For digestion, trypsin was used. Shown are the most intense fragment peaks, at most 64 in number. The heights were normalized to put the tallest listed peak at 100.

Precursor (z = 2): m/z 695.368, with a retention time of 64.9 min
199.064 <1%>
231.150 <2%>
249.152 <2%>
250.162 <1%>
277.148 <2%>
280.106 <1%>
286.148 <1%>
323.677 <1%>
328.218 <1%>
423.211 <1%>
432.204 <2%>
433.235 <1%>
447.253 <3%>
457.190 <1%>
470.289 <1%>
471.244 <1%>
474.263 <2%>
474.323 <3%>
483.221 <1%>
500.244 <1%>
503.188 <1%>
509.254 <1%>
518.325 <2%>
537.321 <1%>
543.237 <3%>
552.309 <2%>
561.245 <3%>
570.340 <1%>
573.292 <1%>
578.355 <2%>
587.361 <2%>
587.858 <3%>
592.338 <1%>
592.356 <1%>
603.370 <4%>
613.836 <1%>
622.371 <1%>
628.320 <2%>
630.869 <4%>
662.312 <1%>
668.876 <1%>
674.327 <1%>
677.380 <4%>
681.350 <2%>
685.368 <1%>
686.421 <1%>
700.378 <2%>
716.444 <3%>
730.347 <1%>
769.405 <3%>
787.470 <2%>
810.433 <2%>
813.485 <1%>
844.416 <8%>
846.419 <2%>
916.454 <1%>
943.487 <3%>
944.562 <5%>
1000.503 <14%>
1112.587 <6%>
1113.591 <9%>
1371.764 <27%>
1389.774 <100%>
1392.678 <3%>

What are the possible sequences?
1. YILGVYELYTR (0.99)

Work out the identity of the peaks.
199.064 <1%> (none)
231.150 <2%> (none)
249.152 <2%> (none)
250.162 <1%> (none)
277.148 <2%> (b2)
280.106 <1%> (none)
286.148 <1%> (none)
323.677 <1%> (none)
328.218 <1%> (none)
423.211 <1%> (none)
432.204 <2%> (none)
433.235 <1%> (none)
447.253 <3%> (b4)
457.190 <1%> (none)
470.289 <1%> (none)
471.244 <1%> (none)
474.263 <2%> (none)
474.323 <3%> (none)
483.221 <1%> (none)
500.244 <1%> (none)
503.188 <1%> (none)
509.254 <1%> (none)
518.325 <2%> (none)
537.321 <1%> (none)
543.237 <3%> (none)
552.309 <2%> (y4)
561.245 <3%> (none)
570.340 <1%> (none)
573.292 <1%> (none)
578.355 <2%> (none)
587.361 <2%> (none)
587.858 <3%> (none)
592.338 <1%> (none)
592.356 <1%> (none)
603.370 <4%> (none)
613.836 <1%> (y10^2+)
622.371 <1%> (none)
628.320 <2%> (none)
630.869 <4%> (none)
662.312 <1%> (none)
668.876 <1%> (none)
674.327 <1%> (none)
677.380 <4%> (none)
681.350 <2%> (y5)
685.368 <1%> (none)
686.421 <1%> (none)
700.378 <2%> (none)
716.444 <3%> (none)
730.347 <1%> (none)
769.405 <3%> (none)
787.470 <2%> (none)
810.433 <2%> (none)
813.485 <1%> (none)
844.416 <8%> (y6)
846.419 <2%> (none)
916.454 <1%> (none)
943.487 <3%> (y7)
944.562 <5%> (none)
1000.503 <14%> (y8)
1112.587 <6%> (none)
1113.591 <9%> (y9)
1371.764 <27%> (none)
1389.774 <100%> (none)
1392.678 <3%> (none)